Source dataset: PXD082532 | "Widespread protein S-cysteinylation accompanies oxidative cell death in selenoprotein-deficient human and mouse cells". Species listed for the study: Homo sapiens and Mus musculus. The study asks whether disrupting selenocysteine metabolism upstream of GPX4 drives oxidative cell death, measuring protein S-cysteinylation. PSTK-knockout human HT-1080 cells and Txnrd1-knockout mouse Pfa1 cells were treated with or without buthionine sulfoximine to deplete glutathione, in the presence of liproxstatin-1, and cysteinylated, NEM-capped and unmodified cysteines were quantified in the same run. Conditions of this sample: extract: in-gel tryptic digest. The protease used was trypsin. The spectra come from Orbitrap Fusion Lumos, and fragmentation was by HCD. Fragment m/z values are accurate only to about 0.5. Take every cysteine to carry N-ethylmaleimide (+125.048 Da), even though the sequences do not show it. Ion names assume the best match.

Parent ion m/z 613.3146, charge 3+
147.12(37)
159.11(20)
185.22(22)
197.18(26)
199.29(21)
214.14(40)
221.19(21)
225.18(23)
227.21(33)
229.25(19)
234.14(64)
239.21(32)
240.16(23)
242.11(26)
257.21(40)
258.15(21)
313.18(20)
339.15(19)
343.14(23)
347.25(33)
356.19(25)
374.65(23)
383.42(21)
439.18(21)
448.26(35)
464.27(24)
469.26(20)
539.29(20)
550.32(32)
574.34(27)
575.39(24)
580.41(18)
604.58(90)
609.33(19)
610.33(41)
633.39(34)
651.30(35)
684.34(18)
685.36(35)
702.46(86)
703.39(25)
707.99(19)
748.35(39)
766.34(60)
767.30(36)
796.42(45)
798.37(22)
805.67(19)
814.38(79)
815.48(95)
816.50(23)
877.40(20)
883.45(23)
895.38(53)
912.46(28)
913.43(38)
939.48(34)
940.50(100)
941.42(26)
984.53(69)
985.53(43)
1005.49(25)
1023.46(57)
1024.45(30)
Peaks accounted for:
y_1 147.12
a_2 185.22
y_2 234.14
y_3 347.25
b_8-H2O^2 439.18
b_8^2 448.26
b_5 550.32
y_5 574.34
b_6 651.30
y_6 702.46
y_6 iso1 703.39
b_7-H2O 748.35
b_7 766.34
b_7 iso1 767.30
y_7 815.48
y_7 iso1 816.50
b_8-H2O 877.40
b_8 895.38
b_9 1023.46
b_9 iso1 1024.45
Shortlist:
1. (+42.01)-LGHAETDEQLQNIISK - 45%
2. none of these - 55%
Neutral mass: 1836.922 Da